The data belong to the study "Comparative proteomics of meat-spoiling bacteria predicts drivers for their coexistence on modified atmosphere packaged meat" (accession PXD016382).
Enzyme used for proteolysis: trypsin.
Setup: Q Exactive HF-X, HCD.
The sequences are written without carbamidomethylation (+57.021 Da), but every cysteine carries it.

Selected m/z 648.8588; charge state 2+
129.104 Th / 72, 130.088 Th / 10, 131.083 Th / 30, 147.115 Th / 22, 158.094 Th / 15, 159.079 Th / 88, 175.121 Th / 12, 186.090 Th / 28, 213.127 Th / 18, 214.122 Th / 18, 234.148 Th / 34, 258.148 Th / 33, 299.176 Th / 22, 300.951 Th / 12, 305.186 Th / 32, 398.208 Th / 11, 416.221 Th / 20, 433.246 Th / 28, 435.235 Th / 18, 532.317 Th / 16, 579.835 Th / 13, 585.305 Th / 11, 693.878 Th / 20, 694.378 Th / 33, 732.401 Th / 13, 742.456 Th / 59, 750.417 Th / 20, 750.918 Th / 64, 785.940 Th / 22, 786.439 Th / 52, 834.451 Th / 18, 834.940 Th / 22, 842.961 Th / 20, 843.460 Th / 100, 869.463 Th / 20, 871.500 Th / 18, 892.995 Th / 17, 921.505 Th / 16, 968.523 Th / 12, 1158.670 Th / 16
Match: ASGLVHDTIIDR
Estimated probability: 90%
Modified residues: none | Chemical formula: C55H93N17O19 | Monoisotopic mass: 1295.6834 Da | Error: +15.2 ppm | Matched intensity: 19% | Cleavages seen: 5 of 11 | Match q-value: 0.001 | Source protein: DNA-3-methyladenine glycosylase I (RAK27_14895, A0AAW9JWG4) | Observed mass: 1295.703 Da | Order not fixed by the main ion series: A1-S2, G3-L4, D7-D11
Interpreted peaks: 175.121: y1+; 732.401: y6+; 869.463: y7+; 435.235: y7++; 968.523: y8+; 159.079: b2+; 158.094: y1-NH3+; 131.083: a2+